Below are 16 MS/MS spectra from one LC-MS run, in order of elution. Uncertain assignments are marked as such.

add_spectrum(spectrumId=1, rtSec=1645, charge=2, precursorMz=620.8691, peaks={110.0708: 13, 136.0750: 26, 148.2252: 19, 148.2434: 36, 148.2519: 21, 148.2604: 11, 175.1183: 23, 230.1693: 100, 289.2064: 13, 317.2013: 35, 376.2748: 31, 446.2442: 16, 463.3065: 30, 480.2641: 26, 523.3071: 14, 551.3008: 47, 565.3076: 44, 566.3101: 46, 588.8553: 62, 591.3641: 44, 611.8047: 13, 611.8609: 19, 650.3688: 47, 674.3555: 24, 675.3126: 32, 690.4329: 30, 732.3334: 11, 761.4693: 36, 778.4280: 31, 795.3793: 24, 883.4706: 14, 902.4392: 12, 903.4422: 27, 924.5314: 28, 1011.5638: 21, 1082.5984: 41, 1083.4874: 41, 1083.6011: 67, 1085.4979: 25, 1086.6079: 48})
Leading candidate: [TMT6plex]-SYAVQSK[TMT6plex]
ID confidence: almost certain, 99%
Calculated monoisotopic mass: 1239.7229 Da | Protein's organism: Felis catus
Annotated peaks:
ion	m/z
Y immonium	136.0750
cleaved tag	230.1693
a1+	289.2064
b1+	317.2013
y1+	376.2748
y2+	463.3065
b2+	480.2641
a3+	523.3071
b3+	551.3008
y3+	591.3641
prec-H2O++	611.8609
b4+	650.3688
y4+	690.4329
y5+	761.4693
b5+	778.4280
y6+	924.5314

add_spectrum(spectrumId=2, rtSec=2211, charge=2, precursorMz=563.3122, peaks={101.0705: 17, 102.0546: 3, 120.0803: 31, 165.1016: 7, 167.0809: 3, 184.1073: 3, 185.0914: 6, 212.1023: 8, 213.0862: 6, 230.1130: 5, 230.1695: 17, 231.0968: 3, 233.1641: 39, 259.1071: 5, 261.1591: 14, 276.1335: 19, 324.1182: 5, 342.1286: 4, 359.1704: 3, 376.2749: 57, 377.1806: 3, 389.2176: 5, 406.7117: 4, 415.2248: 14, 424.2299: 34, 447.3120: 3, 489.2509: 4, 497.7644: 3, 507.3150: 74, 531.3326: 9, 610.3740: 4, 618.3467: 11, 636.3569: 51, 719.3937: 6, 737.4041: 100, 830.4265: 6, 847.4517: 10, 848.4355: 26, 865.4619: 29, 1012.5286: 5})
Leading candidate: IFQTEMK[TMT6plex]
ID confidence: almost certain, 99%
Calculated monoisotopic mass: 1124.6103 Da | Protein's organism: Felis catus
Annotated peaks:
ion	m/z
Q immonium	101.0705
E immonium	102.0546
F immonium	120.0803
internal QT-H2O	212.1023
internal TE-H2O	213.0862
internal QT	230.1130
cleaved tag	230.1695
internal TE	231.0968
a2+	233.1641
b2+	261.1591
internal FQ	276.1335
internal FQT-H2O	359.1704
y1+	376.2749
internal FQT	377.1806
b3+	389.2176
y5-H2O++	424.2299
y6-H2O++	497.7644
y2+	507.3150
y3-H2O+	618.3467
y3+	636.3569
y4-H2O+	719.3937
y4+	737.4041
y5-H2O+	847.4517
y5-NH3+	848.4355
y5+	865.4619
y6+	1012.5286

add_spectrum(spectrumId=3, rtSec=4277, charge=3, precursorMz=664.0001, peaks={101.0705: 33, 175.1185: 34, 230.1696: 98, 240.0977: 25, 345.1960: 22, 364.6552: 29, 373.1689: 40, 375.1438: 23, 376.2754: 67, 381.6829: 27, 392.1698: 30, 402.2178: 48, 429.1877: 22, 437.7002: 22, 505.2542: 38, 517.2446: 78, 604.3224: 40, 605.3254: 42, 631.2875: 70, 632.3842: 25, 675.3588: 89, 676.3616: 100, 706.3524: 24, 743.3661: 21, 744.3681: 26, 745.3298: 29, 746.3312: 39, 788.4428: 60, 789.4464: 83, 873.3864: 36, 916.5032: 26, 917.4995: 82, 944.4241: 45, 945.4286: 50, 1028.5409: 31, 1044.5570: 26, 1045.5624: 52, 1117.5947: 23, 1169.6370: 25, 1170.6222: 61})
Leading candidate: [TMT6plex]-DGDNNQAQQLAVLC[Carbamidomethyl]GR at M+2
ID confidence: almost certain, 99%
Calculated monoisotopic mass: 1986.9744 Da | Protein's organism: Felis catus
Annotated peaks:
ion	m/z
Q immonium	101.0705
y1+	175.1185
cleaved tag	230.1696
b1+	345.1960
y3-NH3+	375.1438
y3+	392.1698
b2+	402.2178
y4+	505.2542
b3+	517.2446
y5+	604.3224
y5+ isotope	605.3254
b4+	631.2875
y6+	675.3588
y6+ isotope	676.3616
b5+	745.3298
b5+ isotope	746.3312
y7+	788.4428
y7+ isotope	789.4464
b6+	873.3864
y8+	916.5032
y8+ isotope	917.4995
b7+	944.4241
b7+ isotope	945.4286
y9+	1044.5570
y9+ isotope	1045.5624

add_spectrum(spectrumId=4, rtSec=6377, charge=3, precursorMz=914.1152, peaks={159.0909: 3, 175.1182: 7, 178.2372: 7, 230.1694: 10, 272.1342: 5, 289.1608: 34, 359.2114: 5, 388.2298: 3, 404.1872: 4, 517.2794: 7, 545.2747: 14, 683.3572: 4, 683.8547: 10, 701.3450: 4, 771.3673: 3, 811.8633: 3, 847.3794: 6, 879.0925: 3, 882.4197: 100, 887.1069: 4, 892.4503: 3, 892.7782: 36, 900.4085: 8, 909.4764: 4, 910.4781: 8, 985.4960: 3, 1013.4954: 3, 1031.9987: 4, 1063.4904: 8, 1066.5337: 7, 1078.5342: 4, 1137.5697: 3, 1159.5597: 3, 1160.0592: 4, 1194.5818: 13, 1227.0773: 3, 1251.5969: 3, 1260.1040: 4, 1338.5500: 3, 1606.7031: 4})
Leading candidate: [TMT6plex]-EGEPEELM[Oxidation]VDNWRPAQPLN[Deamidated]NR
ID confidence: highly likely, 90%
Other candidates: [TMT6plex]-EGEPEELM[Oxidation]VDNWRPAQPLNNR at M+1, less likely, 10%
Either deamidation, or the instrument picked a heavier isotope.
Calculated monoisotopic mass: 2739.3125 Da | Protein's organism: Felis catus
Annotated peaks for the leading candidate:
ion	m/z
W immonium	159.0909
y1+	175.1182
cleaved tag	230.1694
y2-NH3+	272.1342
y2+	289.1608
b1+	359.2114
y3+	404.1872
b3+	545.2747
y11++	683.8547
b5+	771.3673
prec-CH4SO+++	892.7782
b6+	900.4085
y8+	910.4781
a7+	985.4960
b7+	1013.4954
b18-H2O++	1160.0592

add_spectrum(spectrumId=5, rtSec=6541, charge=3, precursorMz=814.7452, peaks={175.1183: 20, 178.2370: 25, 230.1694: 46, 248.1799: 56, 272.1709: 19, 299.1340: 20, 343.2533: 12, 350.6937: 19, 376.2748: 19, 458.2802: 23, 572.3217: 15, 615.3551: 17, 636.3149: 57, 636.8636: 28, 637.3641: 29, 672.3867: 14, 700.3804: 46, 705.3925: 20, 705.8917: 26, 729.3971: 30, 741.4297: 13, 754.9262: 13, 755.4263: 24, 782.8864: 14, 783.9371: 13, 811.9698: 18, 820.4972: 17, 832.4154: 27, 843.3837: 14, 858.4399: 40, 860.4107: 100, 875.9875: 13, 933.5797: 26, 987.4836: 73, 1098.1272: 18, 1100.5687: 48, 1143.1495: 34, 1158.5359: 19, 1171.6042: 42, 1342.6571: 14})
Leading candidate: [TMT6plex]-IDNQC[Carbamidomethyl]PSNLAIQ[Deamidated]ENANALAR
ID confidence: almost certain, 99%
Calculated monoisotopic mass: 2441.2172 Da | Protein's organism: Felis catus
Annotated peaks:
ion	m/z
y1+	175.1183
cleaved tag	230.1694
internal PSN	299.1340
b1+	343.2533
b2+	458.2802
b3+	572.3217
y6+	615.3551
a4+	672.3867
b4+	700.3804
y7+	729.3971
a5+	832.4154
b5-NH3+	843.3837
y8+	858.4399
b5+	860.4107
y9+	987.4836
y10+	1100.5687
b8+	1158.5359
y11+	1171.6042
b10+	1342.6571

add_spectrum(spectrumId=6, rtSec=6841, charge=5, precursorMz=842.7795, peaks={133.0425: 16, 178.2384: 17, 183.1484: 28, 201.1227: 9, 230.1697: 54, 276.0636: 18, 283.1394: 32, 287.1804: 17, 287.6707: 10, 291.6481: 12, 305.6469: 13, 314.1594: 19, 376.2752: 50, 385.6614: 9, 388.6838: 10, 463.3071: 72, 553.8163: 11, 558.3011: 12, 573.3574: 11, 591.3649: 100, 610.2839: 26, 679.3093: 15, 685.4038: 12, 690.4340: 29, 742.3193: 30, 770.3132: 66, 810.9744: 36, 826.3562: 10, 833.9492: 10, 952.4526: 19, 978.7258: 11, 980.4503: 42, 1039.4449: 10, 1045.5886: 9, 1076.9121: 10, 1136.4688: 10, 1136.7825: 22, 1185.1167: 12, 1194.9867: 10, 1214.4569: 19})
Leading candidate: [TMT6plex]-YGC[Carbamidomethyl]C[Carbamidomethyl]PIPNAVC[Carbamidomethyl]C[Carbamidomethyl]SDHLHC[Carbamidomethyl]C[Carbamidomethyl]PQDTVC[Carbamidomethyl]DLVQSK[TMT6plex] at M+1
ID confidence: about even, 60%
Other candidates: something else, about even, 40%
Annotated peaks:
ion	m/z
C(cam) immonium	133.0425
internal TV	201.1227
cleaved tag	230.1697
internal C[Carbamidomethyl]D	276.0636
internal PNA	283.1394
y3-H2O++	287.1804
y3-NH3++	287.6707
y1+	376.2752
y2+	463.3071
y3-H2O+	573.3574
y3+	591.3649
b3+	610.2839
y4+	690.4340
a4+	742.3193
b4+	770.3132
a6+	952.4526
b6+	980.4503

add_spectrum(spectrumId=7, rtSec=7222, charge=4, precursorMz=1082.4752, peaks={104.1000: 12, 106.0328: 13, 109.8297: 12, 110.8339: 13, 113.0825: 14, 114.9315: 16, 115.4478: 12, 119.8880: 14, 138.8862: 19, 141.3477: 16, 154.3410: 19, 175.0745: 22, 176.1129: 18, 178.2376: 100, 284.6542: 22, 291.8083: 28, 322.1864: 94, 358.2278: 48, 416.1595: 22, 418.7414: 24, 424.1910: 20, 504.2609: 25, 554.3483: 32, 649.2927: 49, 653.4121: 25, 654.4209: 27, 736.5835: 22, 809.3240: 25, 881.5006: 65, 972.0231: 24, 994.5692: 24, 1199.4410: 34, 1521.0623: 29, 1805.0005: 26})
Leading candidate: [TMT6plex]-QPVVNNPC[Carbamidomethyl]GTNN[Deamidated]GGC[Carbamidomethyl]SHLC[Carbamidomethyl]LITAGGNGFTC[Carbamidomethyl]EC[Carbamidomethyl]PDDFR at M+1
ID confidence: less likely, 35%
Other candidates: [TMT6plex]-QPVVNNPC[Carbamidomethyl]GTNNGGC[Carbamidomethyl]SHLC[Carbamidomethyl]LITAGGN[Deamidated]GFTC[Carbamidomethyl]EC[Carbamidomethyl]PDDFR at M+1, less likely, 20%; [TMT6plex]-QPVVNNPC[Carbamidomethyl]GTN[Deamidated]NGGC[Carbamidomethyl]SHLC[Carbamidomethyl]LITAGGNGFTC[Carbamidomethyl]EC[Carbamidomethyl]PDDFR at M+1, less likely, 5%; something else, about even, 40%
Annotated peaks for the leading candidate:
ion	m/z
y2+	322.1864
b1+	358.2278
internal PC[Carbamidomethyl]GT	416.1595
b3+	554.3483
y5+	649.2927
b4+	653.4121
b4+ isotope	654.4209
y6+	809.3240
b6+	881.5006
y9+	1199.4410

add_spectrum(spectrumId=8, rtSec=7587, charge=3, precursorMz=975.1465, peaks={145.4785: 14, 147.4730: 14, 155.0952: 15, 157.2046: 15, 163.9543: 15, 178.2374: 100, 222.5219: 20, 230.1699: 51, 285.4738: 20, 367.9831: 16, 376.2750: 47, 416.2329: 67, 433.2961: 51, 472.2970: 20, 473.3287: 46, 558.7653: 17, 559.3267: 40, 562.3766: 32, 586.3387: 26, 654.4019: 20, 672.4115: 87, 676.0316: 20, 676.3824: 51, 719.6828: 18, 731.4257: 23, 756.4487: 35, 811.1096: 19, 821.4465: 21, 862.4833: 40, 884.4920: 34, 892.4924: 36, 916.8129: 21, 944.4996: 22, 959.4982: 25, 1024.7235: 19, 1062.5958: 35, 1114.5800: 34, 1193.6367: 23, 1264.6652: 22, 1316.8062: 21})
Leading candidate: [TMT6plex]-LESLPDTEDQETMDINSVNEGK[TMT6plex] at M+1
ID confidence: highly likely, 85%
Other candidates: something else, less likely, 15%
Calculated monoisotopic mass: 2921.4218 Da | Protein's organism: Felis catus
Annotated peaks:
ion	m/z
cleaved tag	230.1699
y1+	376.2750
y2+	433.2961
b2+	472.2970
b3+	559.3267
b4-H2O+	654.4019
b4+	672.4115
y4+	676.3824
y6+	862.4833
b6+	884.4920
y7-NH3+	959.4982
b8+	1114.5800

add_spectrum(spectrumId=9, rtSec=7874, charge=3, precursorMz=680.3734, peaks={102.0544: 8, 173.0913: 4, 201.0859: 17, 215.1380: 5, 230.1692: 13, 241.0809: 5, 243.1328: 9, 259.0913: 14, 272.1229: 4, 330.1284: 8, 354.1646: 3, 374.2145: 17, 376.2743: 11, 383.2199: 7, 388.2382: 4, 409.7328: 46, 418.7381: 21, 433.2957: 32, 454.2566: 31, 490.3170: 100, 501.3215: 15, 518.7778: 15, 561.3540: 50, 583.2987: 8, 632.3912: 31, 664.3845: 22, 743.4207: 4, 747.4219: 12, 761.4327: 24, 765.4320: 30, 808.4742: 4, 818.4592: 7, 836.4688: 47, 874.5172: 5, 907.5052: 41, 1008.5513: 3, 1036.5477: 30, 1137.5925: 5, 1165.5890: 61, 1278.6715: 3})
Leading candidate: [TMT6plex]-GTIYTAAEEIEAAGGK[TMT6plex]
ID confidence: almost certain, 99%
Calculated monoisotopic mass: 2038.0988 Da | Protein's organism: Felis catus
Annotated peaks:
ion	m/z
E immonium	102.0544
internal TA	173.0913
internal AE	201.0859
internal TI	215.1380
cleaved tag	230.1692
internal EE-H2O	241.0809
internal EI	243.1328
internal EE	259.0913
internal AAE	272.1229
internal AEE	330.1284
y1+	376.2743
b2+	388.2382
y2+	433.2957
y3+	490.3170
b3+	501.3215
y4+	561.3540
y5+	632.3912
b4+	664.3845
y6-H2O+	743.4207
b5-H2O+	747.4219
y6+	761.4327
b5+	765.4320
a6+	808.4742
b6-H2O+	818.4592
b6+	836.4688
y7+	874.5172
b7+	907.5052
a8+	1008.5513
b8+	1036.5477
a9+	1137.5925
b9+	1165.5890
b10+	1278.6715

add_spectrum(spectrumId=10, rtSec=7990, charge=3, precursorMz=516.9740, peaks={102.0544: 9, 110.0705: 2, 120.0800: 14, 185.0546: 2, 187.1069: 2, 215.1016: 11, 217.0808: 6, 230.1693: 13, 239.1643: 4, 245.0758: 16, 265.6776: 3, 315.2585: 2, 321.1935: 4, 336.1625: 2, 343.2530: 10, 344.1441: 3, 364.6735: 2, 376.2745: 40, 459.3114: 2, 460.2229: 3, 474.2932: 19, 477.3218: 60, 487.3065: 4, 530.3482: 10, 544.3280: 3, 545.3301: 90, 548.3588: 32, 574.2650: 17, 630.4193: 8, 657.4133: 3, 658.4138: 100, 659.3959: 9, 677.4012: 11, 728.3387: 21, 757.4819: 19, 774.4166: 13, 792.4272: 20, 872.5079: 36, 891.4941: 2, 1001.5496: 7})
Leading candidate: [TMT6plex]-LMAIVDEATK[TMT6plex]
ID confidence: almost certain, 99%
Calculated monoisotopic mass: 1547.8999 Da | Protein's organism: Felis catus
Annotated peaks:
ion	m/z
E immonium	102.0544
internal VD-CO	187.1069
internal VD	215.1016
internal DE-CO	217.0808
cleaved tag	230.1693
y2++	239.1643
internal DE	245.0758
y3-H2O++	265.6776
a1+	315.2585
b1+	343.2530
internal VDE	344.1441
y1+	376.2745
y2-H2O+	459.3114
b2+	474.2932
y2+	477.3218
y3-H2O+	530.3482
b3+	545.3301
y3+	548.3588
a4+	630.4193
b4+	658.4138
y4-H2O+	659.3959
y4+	677.4012
b5+	757.4819
y5-H2O+	774.4166
y5+	792.4272
b6+	872.5079
y6+	891.4941
b7+	1001.5496

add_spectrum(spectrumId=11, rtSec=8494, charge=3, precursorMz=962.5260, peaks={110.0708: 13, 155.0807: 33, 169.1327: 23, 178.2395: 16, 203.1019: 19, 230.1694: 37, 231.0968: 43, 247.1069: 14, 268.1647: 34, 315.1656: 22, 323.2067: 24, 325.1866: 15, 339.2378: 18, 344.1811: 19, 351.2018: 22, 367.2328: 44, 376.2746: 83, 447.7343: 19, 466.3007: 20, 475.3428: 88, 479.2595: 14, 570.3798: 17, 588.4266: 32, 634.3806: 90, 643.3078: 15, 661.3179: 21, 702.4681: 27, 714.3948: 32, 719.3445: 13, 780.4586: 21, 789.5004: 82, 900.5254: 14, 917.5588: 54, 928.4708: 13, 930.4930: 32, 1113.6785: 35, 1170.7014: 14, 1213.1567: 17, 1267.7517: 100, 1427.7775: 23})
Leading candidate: TELATYPGIVVSNIC[Carbamidomethyl]PGPVQSNIVK[TMT6plex]
ID confidence: almost certain, 99%
Calculated monoisotopic mass: 2884.5571 Da | Protein's organism: Felis catus
Annotated peaks:
ion	m/z
internal PG	155.0807
a2+	203.1019
cleaved tag	230.1694
b2+	231.0968
internal PGI	268.1647
internal SNI	315.1656
internal PVQ	325.1866
b3+	344.1811
internal PGPV	351.2018
internal PGIV	367.2328
y1+	376.2746
internal PGIVV	466.3007
y2+	475.3428
internal PGPVQ	479.2595
y3+	588.4266
y10++	634.3806
b6-H2O+	661.3179
y4+	702.4681
y11++	714.3948
y5+	789.5004
y6-NH3+	900.5254
y6+	917.5588
b9-H2O+	928.4708
y8+	1113.6785
y9+	1170.7014
y10+	1267.7517
y11+	1427.7775

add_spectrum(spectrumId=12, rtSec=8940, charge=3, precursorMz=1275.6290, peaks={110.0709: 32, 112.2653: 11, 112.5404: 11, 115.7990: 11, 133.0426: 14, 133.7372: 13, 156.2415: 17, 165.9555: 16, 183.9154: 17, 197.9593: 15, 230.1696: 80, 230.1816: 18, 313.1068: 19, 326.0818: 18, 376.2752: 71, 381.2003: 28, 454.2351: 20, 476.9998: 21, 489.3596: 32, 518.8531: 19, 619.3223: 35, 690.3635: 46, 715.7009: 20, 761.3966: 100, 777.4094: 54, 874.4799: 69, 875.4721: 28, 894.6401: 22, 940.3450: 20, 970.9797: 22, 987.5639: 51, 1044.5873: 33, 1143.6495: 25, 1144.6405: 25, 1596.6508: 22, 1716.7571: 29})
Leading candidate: [TMT6plex]-SSQSAALLGVTDHGPSC[Carbamidomethyl]APLQMFTEEEMMIK[TMT6plex] at M+1
ID confidence: highly likely, 85%
Other candidates: something else, less likely, 15%
Calculated monoisotopic mass: 3822.8706 Da | Protein's organism: Felis catus
Annotated peaks:
ion	m/z
H immonium	110.0709
C(cam) immonium	133.0426
cleaved tag	230.1696
y1+	376.2752
y2+	489.3596
b4+	619.3223
b5+	690.3635
b6+	761.3966
b14++	777.4094
b7+	874.4799
b8+	987.5639
b9+	1044.5873
b10+	1143.6495

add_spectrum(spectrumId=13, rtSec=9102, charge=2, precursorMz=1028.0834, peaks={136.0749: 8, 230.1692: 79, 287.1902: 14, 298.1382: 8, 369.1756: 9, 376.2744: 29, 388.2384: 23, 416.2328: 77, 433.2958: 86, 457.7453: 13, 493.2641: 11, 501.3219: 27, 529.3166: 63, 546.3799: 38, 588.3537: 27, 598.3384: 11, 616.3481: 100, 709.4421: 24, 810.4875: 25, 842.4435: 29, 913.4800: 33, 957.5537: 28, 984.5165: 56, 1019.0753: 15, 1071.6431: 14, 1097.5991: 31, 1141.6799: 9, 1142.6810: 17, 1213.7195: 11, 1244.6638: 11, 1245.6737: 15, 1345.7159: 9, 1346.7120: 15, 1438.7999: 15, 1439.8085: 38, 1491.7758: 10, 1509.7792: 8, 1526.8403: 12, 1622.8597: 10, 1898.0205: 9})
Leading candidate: [TMT6plex]-GELSPEAALFTYIGK[TMT6plex] at M+1
ID confidence: almost certain, 99%
Calculated monoisotopic mass: 2053.1501 Da | Protein's organism: Felis catus
Annotated peaks:
ion	m/z
Y immonium	136.0749
cleaved tag	230.1692
b1+	287.1902
internal PEA	298.1382
internal PEAA	369.1756
y1+	376.2744
a2+	388.2384
b2+	416.2328
y2+	433.2958
a3+	501.3219
b3+	529.3166
y3+	546.3799
a4+	588.3537
b4-H2O+	598.3384
b4+	616.3481
y4+	709.4421
y5+	810.4875
b6+	842.4435
b7+	913.4800
y6+	957.5537
b8+	984.5165
b9+	1097.5991
y8+	1141.6799
y8+ isotope	1142.6810
b10+	1244.6638
b10+ isotope	1245.6737
b11+	1345.7159
b11+ isotope	1346.7120
y11+	1438.7999
y11+ isotope	1439.8085

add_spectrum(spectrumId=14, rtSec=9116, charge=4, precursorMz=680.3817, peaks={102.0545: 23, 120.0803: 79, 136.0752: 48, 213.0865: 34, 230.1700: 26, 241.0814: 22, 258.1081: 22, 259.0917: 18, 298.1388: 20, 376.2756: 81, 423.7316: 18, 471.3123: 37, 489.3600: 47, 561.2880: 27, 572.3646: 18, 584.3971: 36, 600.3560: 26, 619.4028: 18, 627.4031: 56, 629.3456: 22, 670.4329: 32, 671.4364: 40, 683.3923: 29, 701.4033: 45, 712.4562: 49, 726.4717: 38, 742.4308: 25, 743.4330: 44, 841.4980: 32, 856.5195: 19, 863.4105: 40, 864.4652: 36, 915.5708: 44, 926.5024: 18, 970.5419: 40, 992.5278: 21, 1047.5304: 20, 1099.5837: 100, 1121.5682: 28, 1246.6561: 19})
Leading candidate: [TMT6plex]-GAIETYQEVASLPDVPTDLLK[TMT6plex] at M+1
ID confidence: highly likely, 90%
Calculated monoisotopic mass: 2716.4941 Da | Protein's organism: Felis catus
Annotated peaks:
ion	m/z
E immonium	102.0545
Y immonium	136.0752
cleaved tag	230.1700
y1+	376.2756
b3+	471.3123
y2+	489.3600
a4+	572.3646
b4+	600.3560
b5-H2O+	683.3923
b5+	701.4033
b6+	864.4652
y6+	915.5708
b7+	992.5278
b8+	1121.5682

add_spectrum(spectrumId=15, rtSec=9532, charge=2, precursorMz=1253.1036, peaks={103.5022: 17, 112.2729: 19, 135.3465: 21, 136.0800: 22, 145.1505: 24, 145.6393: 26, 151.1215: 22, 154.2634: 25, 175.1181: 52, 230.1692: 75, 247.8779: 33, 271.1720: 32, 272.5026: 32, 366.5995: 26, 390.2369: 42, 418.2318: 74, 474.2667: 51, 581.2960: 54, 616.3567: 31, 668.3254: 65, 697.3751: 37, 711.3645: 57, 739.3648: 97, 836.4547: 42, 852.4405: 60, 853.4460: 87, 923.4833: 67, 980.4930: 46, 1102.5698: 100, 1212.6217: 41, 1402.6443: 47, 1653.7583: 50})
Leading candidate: [TMT6plex]-GMYSALAGFC[Carbamidomethyl]DIGESLEEAVR at M+1
ID confidence: almost certain, 99%
Calculated monoisotopic mass: 2503.1926 Da | Protein's organism: Felis catus
Annotated peaks:
ion	m/z
y1+	175.1181
cleaved tag	230.1692
a2+	390.2369
b2+	418.2318
y4+	474.2667
b3+	581.2960
b4+	668.3254
a5+	711.3645
b5+	739.3648
b6+	852.4405
b6+ isotope	853.4460
b7+	923.4833
b8+	980.4930
y10+	1102.5698
b11+	1402.6443

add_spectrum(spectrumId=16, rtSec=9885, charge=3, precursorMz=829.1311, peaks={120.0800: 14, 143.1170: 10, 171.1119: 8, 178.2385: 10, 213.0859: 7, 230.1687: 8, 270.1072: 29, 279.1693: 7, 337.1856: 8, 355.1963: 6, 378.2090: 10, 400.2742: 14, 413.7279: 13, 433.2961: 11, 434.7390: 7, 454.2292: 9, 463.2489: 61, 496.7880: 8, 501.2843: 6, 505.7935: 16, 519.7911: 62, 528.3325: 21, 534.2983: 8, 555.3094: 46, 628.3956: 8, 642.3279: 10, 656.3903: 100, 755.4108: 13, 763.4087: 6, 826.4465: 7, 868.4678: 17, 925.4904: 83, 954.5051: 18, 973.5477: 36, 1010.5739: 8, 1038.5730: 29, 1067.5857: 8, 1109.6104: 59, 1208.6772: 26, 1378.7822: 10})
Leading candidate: [TMT6plex]-DPEALAQLMLSIPLTNDGK[TMT6plex] at M+1
ID confidence: highly likely, 90%
Calculated monoisotopic mass: 2483.3711 Da | Protein's organism: Felis catus
Annotated peaks:
ion	m/z
cleaved tag	230.1687
y2+	433.2961
b4+	642.3279
b5+	755.4108
y5+	763.4087
b6+	826.4465
b7+	954.5051
y7+	973.5477
b8+	1067.5857

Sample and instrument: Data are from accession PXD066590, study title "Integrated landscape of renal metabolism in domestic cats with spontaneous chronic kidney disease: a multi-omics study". Sample organism: Felis catus. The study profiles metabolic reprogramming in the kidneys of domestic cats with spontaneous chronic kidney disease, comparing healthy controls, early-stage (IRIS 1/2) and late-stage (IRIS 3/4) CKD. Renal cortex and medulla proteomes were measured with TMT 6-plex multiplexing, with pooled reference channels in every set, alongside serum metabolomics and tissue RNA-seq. Experimental condition: material: kidney cortex. The protease here was trypsin. Acquisition was done on Orbitrap Fusion Lumos.